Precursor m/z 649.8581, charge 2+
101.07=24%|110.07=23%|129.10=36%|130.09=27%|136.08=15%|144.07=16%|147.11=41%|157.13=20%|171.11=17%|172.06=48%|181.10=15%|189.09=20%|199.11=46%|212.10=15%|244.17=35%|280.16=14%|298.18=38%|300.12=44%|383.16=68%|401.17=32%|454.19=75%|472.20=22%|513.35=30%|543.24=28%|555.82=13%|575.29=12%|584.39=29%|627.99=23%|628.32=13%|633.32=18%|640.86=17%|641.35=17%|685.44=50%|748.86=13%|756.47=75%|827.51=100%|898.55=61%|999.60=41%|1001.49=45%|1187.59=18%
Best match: [+43.0058]-GAQTAAATAPRIK
Match probability: 90%
Lower-ranked matches: none found
PTMs: carbamylation on the N-terminus | Precursor error: -6.6 ppm | Explained intensity: 42% | Protein's organism: Homo sapiens | Order not fixed by the main ion series: G1-Q3, P10-I12
Assignments: 827.51: y8; 756.47: y7; 898.55: y9; 685.44: y6; 147.11: y1; 999.60: y10; 129.10: y1-H2O; 513.35: y4; 584.39: y5; 130.09: y1-NH3; 101.07: imm Q; 641.35: precursor-NH3²⁺; 640.86: precursor-H2O²⁺

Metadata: The origin of the sample is Homo sapiens. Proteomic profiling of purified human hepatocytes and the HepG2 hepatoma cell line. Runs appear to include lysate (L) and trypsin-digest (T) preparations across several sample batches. Proteins were cut into peptides with trypsin. The data were collected using HCD fragmentation.